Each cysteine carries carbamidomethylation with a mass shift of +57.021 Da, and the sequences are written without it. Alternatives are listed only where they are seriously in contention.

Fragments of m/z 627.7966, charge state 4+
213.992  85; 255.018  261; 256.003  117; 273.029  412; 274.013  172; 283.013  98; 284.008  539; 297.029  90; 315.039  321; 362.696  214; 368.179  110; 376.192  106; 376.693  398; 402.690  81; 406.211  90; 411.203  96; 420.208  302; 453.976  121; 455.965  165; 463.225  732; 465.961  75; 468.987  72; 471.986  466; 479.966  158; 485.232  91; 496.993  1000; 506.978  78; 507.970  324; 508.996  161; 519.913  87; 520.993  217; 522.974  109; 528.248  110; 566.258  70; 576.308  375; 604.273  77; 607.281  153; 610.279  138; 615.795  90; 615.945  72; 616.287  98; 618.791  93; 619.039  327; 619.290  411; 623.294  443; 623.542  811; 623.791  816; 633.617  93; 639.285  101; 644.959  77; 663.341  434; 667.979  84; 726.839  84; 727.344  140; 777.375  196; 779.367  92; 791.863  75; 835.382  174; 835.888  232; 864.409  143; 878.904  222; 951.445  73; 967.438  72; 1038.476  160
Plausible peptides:
#1 SRKENHSSEGTKESSSNSLSNSR: 99%
Theoretical neutral mass: 2507.1596 Da
Matched intensity: 49%
Bond coverage: 13 of 22
Organism: Homo sapiens
Observed mass: 2507.157 Da
Peak assignments: 376.192 y3 | 463.225 y4 | 576.308 y5 | 663.341 y6 | 777.375 y7 | 864.409 y8 | 951.445 y9 | 1038.476 y10 | 727.344 y14^2 | 485.232 y14^3 | 791.863 y15^2 | 835.382 y16^2 | 878.904 y17^2 | 376.693 b6^2 | 420.208 b7^2 | 528.248 b9^2 | 607.281 b11^2 | 779.367 b14^2 | 519.913 b14^3 | 615.945 b17^3 | 644.959 b18^3 | 368.179 b6-NH3^2 | 411.203 b7-H2O^2 | 726.839 b13-H2O^2 | 623.294 parent-H2O^4 | 623.542 parent-NH3^4 | 623.791 parent-NH3^4 isotope | 835.888 y16^2 isotope

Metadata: Sample source (organism): Homo sapiens. The digest was prepared with trypsin. Fragmentation method: HCD.